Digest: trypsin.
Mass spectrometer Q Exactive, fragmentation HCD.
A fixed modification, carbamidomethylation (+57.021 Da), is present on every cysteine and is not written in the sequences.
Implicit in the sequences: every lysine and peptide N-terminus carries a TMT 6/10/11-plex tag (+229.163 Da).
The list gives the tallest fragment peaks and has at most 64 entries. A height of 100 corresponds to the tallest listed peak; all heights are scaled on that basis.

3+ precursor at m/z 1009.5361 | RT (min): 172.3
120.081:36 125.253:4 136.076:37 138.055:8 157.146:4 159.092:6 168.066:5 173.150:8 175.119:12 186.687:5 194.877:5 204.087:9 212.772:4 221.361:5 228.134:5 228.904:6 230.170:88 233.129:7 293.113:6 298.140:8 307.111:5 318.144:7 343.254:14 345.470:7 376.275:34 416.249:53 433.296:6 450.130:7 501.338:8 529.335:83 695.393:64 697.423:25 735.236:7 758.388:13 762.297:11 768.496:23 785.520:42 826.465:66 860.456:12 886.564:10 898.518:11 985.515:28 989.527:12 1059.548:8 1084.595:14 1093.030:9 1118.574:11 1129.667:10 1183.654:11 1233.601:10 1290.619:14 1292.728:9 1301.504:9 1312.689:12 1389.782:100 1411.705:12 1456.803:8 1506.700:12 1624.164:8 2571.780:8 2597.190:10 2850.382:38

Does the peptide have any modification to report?
No, none.

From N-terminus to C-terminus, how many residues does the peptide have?
Residues: 22.

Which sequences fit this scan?
1) WLPAEYEDGFSLPYGWTPGVKR [99%]

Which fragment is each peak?
120.081 [imm. F], 136.076 [imm. Y], 159.092 [imm. W], 175.119 [y1], 230.170 [cleaved tag], 293.113 [EY internal], 298.140 [PAE internal], 318.144 [PYG internal], 416.249 [b1], 501.338 [a2], 529.335 [b2], 695.393 [y10^2+], 697.423 [b4], 768.496 [y5-NH3], 785.520 [y5], 826.465 [b5], 886.564 [y6], 989.527 [b6], 1118.574 [b7], 1129.667 [y8], 1233.601 [b8], 1290.619 [b9], 1292.728 [y9], 1389.782 [y10], 1506.700 [b11-H2O]

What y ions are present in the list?
y1, y5, y6, y8, y9 and y10.

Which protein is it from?
Myeloperoxidase (MPO, P05164), residues 198 to 219.